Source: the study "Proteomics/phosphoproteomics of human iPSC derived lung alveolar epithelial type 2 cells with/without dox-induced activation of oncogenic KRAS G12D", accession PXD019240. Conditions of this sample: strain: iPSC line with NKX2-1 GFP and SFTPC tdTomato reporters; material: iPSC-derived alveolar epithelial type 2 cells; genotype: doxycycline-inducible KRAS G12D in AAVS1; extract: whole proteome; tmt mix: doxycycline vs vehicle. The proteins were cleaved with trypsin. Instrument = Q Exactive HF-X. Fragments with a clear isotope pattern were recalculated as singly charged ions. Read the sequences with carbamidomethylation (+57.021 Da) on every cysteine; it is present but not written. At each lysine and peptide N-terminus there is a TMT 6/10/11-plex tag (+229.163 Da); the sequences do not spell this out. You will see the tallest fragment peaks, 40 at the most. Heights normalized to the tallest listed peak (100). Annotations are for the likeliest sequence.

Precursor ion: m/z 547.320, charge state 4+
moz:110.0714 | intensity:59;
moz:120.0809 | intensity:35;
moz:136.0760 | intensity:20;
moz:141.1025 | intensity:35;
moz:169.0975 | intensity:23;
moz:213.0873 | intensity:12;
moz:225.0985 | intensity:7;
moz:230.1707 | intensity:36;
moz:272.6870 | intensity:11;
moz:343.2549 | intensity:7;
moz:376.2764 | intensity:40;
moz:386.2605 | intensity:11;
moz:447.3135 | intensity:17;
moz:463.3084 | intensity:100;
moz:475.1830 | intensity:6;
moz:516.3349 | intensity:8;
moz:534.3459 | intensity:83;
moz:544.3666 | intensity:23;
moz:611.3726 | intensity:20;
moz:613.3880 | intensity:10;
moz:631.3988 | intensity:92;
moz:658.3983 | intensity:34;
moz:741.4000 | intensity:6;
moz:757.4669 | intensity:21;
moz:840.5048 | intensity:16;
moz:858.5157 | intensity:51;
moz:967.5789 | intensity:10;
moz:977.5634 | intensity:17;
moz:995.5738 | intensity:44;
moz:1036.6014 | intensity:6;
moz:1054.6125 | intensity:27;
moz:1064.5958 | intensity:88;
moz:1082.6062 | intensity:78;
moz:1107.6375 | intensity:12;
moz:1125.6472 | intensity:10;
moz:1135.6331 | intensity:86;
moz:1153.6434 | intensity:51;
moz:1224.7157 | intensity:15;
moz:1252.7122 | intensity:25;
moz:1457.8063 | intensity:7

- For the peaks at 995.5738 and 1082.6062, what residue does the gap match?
  Gap of 87.0324 observed, consistent with residue mass 87.0320 for serine (S).

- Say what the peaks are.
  {"y1": 376.2764, "y2": 463.3084, "y3": 534.3459, "y4": 631.3988, "b1": 343.2549, "b4": 658.3983, "b5": 757.4669, "b6": 858.5157, "b7": 995.5738, "b8": 1082.6062, "b9": 1153.6434, "b10": 1252.7122, "y3-H2O": 516.3349, "y4-H2O": 613.3880, "b6-H2O": 840.5048, "b7-H2O": 977.5634, "b8-H2O": 1064.5958, "b9-H2O": 1135.6331, "a7": 967.5789, "a8": 1054.6125, "a9": 1125.6472, "a10": 1224.7157, "internal PA-CO": 141.1025, "internal PA": 169.0975, "internal HS": 225.0985, "imm H": 110.0714, "imm F": 120.0809, "intact tag": 230.1707}

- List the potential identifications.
  #1 ILSDVTHSAVFGVPASK (confidence 99%)

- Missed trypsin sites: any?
  None present.

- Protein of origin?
  AP2-associated protein kinase 1 (AAK1, Q2M2I8), residues 635 to 651.

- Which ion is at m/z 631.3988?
  Ion: y4. m/z: 631.3988. Corresponds to the last 4 residues (PASK), charge 1+.